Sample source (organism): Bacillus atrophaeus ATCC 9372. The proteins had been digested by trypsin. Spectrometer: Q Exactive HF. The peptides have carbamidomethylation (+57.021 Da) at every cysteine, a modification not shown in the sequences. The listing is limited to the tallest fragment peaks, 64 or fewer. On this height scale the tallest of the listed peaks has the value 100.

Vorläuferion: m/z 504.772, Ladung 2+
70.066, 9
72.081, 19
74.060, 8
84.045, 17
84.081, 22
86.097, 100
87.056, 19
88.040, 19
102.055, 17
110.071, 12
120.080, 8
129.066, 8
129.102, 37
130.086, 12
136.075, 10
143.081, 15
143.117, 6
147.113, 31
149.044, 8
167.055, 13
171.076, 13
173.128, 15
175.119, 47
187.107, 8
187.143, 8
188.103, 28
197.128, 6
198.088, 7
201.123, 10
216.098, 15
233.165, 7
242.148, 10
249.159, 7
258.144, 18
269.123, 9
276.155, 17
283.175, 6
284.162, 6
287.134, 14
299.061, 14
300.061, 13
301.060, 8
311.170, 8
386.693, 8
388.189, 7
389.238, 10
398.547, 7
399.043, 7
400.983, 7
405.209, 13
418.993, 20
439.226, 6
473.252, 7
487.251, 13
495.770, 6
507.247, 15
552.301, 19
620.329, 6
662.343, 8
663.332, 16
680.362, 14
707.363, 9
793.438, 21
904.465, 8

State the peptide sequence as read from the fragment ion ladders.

For the precursor at m/z 504.772 in charge state 2+, the neutral mass is 1007.529 Da.

y series, C-terminal residue first, counted from water plus a proton (19.018):
y1 147.113: +128.095 = K
y2 276.155: +129.042 = E
y3 389.238: +113.083 = L/I
y4 552.301: +163.063 = Y
y5 680.362: +128.061 = Q
y6 793.438: +113.076 = L/I
What is left from the last y ion to MH+: 215.10 = a mass that would fit N + T, or Q + S

Partial sequence: {215.10}LQYLEK. L is written for L/I.

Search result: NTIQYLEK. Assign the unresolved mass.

215.10: NT, 215.091 by calculation
Calculated mass 1007.529 Da; observed 1007.529 Da.

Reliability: high, 99%
Identified fragments: 74.06 -> Imm-T, 84.05 -> Imm-E-H2O, 84.08 -> Imm-K-NH3, 86.10 -> Imm-L/I, 87.06 -> a1, 102.06 -> Imm-E, 129.10 -> y1-H2O, 130.09 -> y1-NH3, 136.08 -> Imm-Y, 147.11 -> y1, 188.10 -> a2, 198.09 -> b2-H2O, 216.10 -> b2, 242.15 -> int(IQ), 258.14 -> y2-H2O, 276.16 -> y2, 311.17 -> b3-H2O, 389.24 -> y3, 439.23 -> b4-H2O, 495.77 -> parent-H2O++, 552.30 -> y4, 663.33 -> y5-NH3, 680.36 -> y5, 793.44 -> y6